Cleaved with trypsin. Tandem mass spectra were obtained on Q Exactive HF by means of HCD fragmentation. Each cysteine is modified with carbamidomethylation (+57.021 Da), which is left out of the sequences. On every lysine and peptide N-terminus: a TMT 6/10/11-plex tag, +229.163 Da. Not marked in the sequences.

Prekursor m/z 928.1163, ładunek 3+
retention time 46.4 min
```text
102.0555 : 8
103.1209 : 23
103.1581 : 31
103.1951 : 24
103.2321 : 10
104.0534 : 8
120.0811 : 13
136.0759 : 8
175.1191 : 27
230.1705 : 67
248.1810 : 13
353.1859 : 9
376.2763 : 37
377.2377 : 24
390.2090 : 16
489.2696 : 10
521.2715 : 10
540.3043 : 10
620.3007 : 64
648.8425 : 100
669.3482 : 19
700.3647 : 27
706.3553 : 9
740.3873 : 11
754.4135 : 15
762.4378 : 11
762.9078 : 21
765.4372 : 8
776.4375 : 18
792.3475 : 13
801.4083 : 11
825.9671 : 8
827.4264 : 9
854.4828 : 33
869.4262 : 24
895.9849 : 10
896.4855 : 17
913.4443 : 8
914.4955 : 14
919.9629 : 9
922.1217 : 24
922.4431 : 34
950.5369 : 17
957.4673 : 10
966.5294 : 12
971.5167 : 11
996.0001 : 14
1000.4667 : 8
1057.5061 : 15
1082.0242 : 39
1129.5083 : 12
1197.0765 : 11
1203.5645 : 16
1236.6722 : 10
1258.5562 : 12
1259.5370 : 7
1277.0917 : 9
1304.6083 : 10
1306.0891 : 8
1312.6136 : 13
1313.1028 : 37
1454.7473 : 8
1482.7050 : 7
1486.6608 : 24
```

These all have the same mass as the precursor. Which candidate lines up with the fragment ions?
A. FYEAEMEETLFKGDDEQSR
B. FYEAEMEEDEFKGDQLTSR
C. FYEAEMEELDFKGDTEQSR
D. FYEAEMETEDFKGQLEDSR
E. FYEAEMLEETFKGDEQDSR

Answer: C
The number of matched b and y ions is 17 for A, 15 for B, 24 for C, 13 for D and 12 for E.

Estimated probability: 99%
Peaks accounted for:
648.8425	y9^2
230.1705	whole tag
620.3007	y5
1082.0242	b14^2
922.4431	precursor-NH3^3
175.1191	y1
1486.6608	b10
922.1217	precursor-H2O^3
377.2377	b1
869.4262	b5
762.9078	y11^2
669.3482	b3
390.2090	y3
1203.5645	y18^2
1057.5061	y16^2
996.0001	b12^2
120.0811	immonium F
792.3475	y7
1258.5562	b8
1129.5083	b7
1197.0765	b16^2
740.3873	b4
1304.6083	b18^2
957.4673	y14^2
540.3043	b2
827.4264	y12^2
706.3553	y10^2
104.0534	immonium M
136.0759	immonium Y
1000.4667	b6
102.0555	immonium E